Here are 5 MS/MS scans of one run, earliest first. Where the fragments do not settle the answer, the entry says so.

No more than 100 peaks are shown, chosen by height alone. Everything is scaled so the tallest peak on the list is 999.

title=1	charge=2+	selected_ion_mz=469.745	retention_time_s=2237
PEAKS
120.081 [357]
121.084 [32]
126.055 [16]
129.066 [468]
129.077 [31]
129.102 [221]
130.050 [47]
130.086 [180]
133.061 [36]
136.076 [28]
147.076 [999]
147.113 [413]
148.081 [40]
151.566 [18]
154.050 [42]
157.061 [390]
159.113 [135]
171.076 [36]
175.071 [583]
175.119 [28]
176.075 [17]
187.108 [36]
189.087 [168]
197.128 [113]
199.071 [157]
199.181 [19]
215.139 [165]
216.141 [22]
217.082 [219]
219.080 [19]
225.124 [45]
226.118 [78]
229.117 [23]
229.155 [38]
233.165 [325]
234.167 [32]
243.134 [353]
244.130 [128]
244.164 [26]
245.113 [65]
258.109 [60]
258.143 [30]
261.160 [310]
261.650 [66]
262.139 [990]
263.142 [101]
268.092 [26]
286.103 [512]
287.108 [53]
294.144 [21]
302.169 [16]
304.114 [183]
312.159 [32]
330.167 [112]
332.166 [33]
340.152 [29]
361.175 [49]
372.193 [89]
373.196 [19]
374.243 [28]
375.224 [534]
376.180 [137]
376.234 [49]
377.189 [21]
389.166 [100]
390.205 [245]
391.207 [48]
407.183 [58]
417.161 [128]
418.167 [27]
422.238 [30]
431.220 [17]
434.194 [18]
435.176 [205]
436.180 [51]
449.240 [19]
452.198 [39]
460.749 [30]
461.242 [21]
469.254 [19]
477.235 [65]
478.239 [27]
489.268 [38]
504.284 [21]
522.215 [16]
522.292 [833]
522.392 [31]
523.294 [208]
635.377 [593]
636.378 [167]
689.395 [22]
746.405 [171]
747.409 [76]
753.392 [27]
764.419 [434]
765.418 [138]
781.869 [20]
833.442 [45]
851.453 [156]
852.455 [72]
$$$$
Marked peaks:
147.113  y1 +K
262.139  y2 +D
375.224  y3 +I
522.292  y4 +F
261.650  y4²⁺
635.377  y5 +I
764.419  y6 +E
851.453  y7 +S
175.071  b2 +SS
304.114  b3 +E
129.102  y1-H2O
130.086  y1-NH3
244.130  y2-H2O
245.113  y2-NH3
504.284  y4-H2O
746.405  y6-H2O
833.442  y7-H2O
157.061  b2-H2O
286.103  b3-H2O
147.076  a2
189.087  SE-CO internal
199.071  SE-H2O internal
215.139  EI-CO internal
217.082  SE internal
225.124  EI-H2O internal
229.117  ID internal
233.165  IF-CO internal
243.134  EI internal
261.160  IF internal
330.167  SEI internal
372.193  EIF-H2O internal
374.243  IFI internal
390.205  EIF internal
477.235  SEIF internal
489.268  IFID internal
120.081  Imm-F
121.084  Imm-F 13C
148.081  a2 13C
176.075  b2 13C
216.141  EI-CO internal 13C
234.167  IF-CO internal 13C
263.142  y2 13C
287.108  b3-H2O 13C
373.196  EIF-H2O internal 13C
391.207  EIF internal 13C
478.239  SEIF internal 13C
523.294  y4 13C
636.378  y5 13C
747.409  y6-H2O 13C
765.418  y6 13C
852.455  y7 13C
Top candidate: SSEIFIDK
Match probability: 99%
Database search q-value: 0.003; Neutral mass: 937.475 Da

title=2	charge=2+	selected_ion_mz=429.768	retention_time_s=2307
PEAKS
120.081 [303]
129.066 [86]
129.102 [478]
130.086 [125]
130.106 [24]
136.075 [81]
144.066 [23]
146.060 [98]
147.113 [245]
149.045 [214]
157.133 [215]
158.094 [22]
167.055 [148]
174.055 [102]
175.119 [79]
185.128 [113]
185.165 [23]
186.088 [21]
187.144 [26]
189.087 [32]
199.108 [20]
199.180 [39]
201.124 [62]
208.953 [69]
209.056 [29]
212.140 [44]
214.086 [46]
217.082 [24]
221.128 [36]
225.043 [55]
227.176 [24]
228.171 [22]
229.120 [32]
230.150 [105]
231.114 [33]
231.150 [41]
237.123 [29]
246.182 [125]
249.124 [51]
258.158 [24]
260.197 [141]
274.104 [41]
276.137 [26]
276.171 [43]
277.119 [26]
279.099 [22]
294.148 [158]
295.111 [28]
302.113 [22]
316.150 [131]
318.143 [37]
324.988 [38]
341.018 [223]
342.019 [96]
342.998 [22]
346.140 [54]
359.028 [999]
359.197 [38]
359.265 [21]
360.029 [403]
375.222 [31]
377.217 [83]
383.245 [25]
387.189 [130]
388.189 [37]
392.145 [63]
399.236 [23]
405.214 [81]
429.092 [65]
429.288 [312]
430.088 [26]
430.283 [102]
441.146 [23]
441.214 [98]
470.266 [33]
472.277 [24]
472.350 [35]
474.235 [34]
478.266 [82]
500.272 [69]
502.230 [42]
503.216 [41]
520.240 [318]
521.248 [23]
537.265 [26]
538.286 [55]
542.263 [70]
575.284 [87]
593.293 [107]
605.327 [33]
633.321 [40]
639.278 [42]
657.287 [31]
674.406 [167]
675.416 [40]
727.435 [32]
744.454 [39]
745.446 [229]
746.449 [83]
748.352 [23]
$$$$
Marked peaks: no assignments
Top candidate: no confident match
Neutral mass: 857.521 Da

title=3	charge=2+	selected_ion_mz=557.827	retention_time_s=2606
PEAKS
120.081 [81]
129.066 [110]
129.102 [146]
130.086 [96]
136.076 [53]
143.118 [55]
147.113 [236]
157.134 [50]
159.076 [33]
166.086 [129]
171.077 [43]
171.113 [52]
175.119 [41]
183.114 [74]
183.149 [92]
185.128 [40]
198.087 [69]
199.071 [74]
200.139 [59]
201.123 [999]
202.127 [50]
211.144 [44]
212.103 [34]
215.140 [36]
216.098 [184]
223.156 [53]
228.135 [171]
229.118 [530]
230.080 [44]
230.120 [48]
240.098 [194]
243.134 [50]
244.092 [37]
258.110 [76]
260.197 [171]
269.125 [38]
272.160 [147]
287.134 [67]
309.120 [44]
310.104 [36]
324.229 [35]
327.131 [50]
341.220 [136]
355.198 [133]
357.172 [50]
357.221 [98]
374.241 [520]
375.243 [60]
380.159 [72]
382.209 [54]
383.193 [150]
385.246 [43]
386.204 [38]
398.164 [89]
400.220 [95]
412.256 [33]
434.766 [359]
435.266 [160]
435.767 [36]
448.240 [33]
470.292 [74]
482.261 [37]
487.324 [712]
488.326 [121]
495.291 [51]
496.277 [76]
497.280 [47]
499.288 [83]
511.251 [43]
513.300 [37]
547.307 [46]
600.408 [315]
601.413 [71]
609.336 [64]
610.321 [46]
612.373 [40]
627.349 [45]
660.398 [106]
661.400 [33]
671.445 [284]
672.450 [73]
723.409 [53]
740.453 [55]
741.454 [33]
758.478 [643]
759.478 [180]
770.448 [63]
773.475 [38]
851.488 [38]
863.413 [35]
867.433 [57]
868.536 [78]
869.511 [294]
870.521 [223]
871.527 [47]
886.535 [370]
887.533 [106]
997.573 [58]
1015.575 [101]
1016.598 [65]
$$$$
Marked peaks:
147.113  y1 +K
260.197  y2 +L
374.241  y3 +N
487.324  y4 +I
600.408  y5 +I
671.445  y6 +A
758.478  y7 +S
886.535  y8 +Q
1015.575  y9 +E
229.118  b2 +VE
129.102  y1-H2O
130.086  y1-NH3
470.292  y4-NH3
869.511  y8-NH3
434.766  y8-H2O²⁺
997.573  y9-H2O
499.288  y9-H2O²⁺
610.321  b6-H2O
723.409  b7-H2O
201.123  a2
157.134  AI-CO internal
159.076  SA internal
185.128  AI internal
198.087  QS-H2O internal
200.139  IN-CO internal
216.098  QS internal
228.135  IN internal
240.098  EQ-H2O internal
258.110  EQ internal
269.125  QSA-H2O internal
272.160  SAI internal
287.134  QSA internal
341.220  IIN internal
385.246  SAII internal
400.220  QSAI internal
412.256  AIIN internal
202.127  a2 13C
230.120  b2 13C
375.243  y3 13C
435.266  y8-H2O²⁺ 13C
435.767  y8-H2O²⁺ 13C2
488.326  y4 13C
601.413  y5 13C
672.450  y6 13C
759.478  y7 13C
870.521  y8-NH3 13C
871.527  y8-NH3 13C2
887.533  y8 13C
Top candidate: VEQSAIINLK
Match probability: 99%
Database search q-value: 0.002; Neutral mass: 1113.639 Da

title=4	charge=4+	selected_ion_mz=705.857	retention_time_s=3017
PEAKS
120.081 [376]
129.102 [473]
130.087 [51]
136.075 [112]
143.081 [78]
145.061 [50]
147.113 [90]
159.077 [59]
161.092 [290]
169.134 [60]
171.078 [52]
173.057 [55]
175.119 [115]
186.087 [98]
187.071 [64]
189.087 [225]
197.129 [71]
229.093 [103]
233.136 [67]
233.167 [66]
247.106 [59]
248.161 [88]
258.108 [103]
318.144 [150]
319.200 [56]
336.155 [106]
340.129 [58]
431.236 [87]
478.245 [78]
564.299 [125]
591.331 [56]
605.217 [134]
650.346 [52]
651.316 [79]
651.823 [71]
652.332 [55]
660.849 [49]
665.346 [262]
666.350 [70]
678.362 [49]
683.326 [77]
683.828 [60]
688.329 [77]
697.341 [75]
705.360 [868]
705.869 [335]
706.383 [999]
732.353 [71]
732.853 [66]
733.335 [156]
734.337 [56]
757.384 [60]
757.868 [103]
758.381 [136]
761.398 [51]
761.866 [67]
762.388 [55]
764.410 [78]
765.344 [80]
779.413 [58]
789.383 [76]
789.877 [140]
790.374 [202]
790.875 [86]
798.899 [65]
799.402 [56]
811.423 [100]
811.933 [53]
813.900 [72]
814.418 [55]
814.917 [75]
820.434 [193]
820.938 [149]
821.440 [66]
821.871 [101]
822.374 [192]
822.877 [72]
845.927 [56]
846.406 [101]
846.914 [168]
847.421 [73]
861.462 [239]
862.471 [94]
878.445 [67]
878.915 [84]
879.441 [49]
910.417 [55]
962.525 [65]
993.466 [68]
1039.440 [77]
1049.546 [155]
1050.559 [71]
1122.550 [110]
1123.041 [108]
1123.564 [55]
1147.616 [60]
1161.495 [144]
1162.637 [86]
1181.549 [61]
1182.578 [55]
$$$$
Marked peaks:
147.113  y1 +K
248.161  y2 +T
319.200  y3 +A
564.299  y6 +SSA
665.346  y7 +T
764.410  y8 +V
861.462  y9 +P
431.236  y9²⁺
962.525  y10 +T
1049.546  y11 +S
1162.637  y12 +L
650.346  y13²⁺ +H
820.434  y17²⁺
1122.550  y22²⁺
189.087  b2 +TS
336.155  b3 +F
1181.549  b10
683.326  b12²⁺ +PS
129.102  y1-H2O
130.087  y1-NH3
811.423  y17-H2O²⁺
171.078  b2-H2O
318.144  b3-H2O
161.092  a2
478.245  PSVGH internal
605.217  PYNDD internal
120.081  Imm-F
136.075  Imm-Y
666.350  y7 13C
683.828  b12²⁺ 13C
820.938  y17²⁺ 13C
821.440  y17²⁺ 13C2
862.471  y9 13C
Top candidate: TSFIKPYNDDPSVGHLSTPVTSSAATK
Match probability: 99%
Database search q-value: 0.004; Neutral mass: 2819.399 Da

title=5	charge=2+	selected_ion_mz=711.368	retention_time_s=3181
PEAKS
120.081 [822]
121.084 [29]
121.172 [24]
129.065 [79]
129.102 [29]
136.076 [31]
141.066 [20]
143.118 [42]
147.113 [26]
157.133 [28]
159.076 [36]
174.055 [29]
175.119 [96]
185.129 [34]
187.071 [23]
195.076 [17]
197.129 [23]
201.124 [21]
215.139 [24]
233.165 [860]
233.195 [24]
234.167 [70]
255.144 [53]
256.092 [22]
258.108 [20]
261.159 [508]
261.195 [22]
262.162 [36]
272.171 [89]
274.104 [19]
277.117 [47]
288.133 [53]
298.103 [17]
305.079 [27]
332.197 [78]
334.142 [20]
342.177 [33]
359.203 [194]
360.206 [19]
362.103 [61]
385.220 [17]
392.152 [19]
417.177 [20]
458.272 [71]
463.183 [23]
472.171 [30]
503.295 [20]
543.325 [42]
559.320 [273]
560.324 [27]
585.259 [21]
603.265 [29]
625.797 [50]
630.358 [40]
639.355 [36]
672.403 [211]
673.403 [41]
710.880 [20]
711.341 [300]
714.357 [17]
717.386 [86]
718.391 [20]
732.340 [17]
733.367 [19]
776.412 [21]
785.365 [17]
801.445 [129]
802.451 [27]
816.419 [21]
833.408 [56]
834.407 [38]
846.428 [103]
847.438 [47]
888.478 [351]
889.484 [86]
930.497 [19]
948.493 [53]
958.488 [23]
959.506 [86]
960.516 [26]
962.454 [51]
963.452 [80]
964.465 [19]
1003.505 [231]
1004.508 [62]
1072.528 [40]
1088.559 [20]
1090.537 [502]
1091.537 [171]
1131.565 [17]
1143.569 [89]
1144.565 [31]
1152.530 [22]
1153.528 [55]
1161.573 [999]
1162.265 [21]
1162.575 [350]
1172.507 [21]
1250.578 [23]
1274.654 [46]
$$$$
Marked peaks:
175.119  y1 +R
272.171  y2 +P
359.203  y3 +S
458.272  y4 +V
559.320  y5 +T
672.403  y6 +I
801.445  y7 +E
888.478  y8 +S
1003.505  y9 +D
1090.537  y10 +S
1161.573  y11 +A
1274.654  y12 +L
261.159  b2 +FL
332.197  b3 +A
255.144  y2-NH3
342.177  y3-NH3
1072.528  y10-H2O
1143.569  y11-H2O
233.165  a2
141.066  AS-H2O internal
157.133  LA-CO internal
159.076  AS internal
185.129  LA internal
197.129  IT-H2O internal
201.124  TV internal
215.139  IT internal
256.092  ASD-H2O internal
274.104  ASD internal
120.081  Imm-F
121.084  Imm-F 13C
234.167  a2 13C
262.162  b2 13C
360.206  y3 13C
560.324  y5 13C
673.403  y6 13C
802.451  y7 13C
889.484  y8 13C
1004.508  y9 13C
1091.537  y10 13C
1144.565  y11-H2O 13C
1162.575  y11 13C
Top candidate: FLASDSEITVSPR
Match probability: 99%
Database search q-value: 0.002; Neutral mass: 1420.721 Da

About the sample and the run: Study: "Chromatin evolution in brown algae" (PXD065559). The study surveys histone post-translational modifications across brown algae and an outgroup to trace chromatin evolution. Histones from fertile gametophytes of several species were profiled by mass spectrometry to identify modifications, alongside ChIP-seq and RNA-seq. The protease here was trypsin. Fragmentation type: HCD.